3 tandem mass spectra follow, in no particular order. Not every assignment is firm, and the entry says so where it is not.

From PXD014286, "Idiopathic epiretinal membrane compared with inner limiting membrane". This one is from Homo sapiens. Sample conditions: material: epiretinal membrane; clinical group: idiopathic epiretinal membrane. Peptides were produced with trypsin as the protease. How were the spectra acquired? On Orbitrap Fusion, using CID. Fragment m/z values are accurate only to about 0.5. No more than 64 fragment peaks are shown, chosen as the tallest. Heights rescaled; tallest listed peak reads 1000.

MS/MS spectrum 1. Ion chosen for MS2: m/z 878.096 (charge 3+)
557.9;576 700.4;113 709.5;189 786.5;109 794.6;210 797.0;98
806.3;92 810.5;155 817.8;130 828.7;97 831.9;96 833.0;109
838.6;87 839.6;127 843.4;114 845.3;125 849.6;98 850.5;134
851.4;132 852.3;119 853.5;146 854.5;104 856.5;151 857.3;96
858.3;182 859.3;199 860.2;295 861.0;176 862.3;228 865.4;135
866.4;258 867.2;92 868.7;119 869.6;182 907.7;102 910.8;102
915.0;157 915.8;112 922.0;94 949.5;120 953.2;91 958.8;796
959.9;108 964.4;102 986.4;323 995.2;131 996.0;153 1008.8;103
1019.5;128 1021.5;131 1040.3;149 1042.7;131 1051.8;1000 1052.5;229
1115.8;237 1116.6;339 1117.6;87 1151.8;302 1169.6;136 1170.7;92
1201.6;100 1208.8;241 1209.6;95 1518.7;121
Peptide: TDNAEWSIQGMTALPPDIERPYK (high, 90%)
Explained intensity: 31% | Protein: DBH-like monooxygenase protein 1 (MOXD1, Q6UVY6) | Location: 553-575
Annotation: y9^2 = 557.9; y12^2 or b6-17 = 700.4; y14^2 = 794.6; y21^3 = 806.3; y17^2 = 958.8; y18^2 = 1051.8; y20^2 = 1151.8; y21^2 = 1208.8; b14 = 1518.7

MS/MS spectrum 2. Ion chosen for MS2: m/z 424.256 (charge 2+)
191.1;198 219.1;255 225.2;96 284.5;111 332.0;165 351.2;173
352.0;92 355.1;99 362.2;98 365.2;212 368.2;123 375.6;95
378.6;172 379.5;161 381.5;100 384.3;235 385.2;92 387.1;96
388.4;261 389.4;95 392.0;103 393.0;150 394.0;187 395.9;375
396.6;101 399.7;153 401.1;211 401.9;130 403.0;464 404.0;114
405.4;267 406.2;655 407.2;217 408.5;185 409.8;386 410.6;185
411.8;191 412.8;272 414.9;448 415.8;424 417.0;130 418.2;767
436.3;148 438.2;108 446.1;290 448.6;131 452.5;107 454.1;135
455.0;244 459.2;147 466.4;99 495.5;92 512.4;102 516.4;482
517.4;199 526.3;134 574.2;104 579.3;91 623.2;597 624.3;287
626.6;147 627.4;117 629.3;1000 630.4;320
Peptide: AFIVELR (very low, 35%); another sequence or form (moderate, 65%)
Annotation: a2 = 191.1; b2 = 219.1; precursor-18^2 = 414.9; y4 = 516.4; y4 iso1 = 517.4; y5 = 629.3; y5 iso1 = 630.4

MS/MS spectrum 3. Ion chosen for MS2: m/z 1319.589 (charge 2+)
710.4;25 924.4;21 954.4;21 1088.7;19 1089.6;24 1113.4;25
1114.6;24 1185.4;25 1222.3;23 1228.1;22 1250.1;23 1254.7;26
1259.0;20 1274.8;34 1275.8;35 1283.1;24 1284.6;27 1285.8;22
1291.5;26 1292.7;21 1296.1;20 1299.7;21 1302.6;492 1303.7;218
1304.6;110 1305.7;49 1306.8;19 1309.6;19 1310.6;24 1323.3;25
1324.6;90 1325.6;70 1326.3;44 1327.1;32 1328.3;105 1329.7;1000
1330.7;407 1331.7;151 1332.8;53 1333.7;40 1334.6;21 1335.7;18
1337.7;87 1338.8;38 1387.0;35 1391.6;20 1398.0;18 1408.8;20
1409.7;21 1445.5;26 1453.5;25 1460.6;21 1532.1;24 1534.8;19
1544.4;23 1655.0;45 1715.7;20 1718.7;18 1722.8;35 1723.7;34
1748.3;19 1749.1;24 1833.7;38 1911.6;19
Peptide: not identified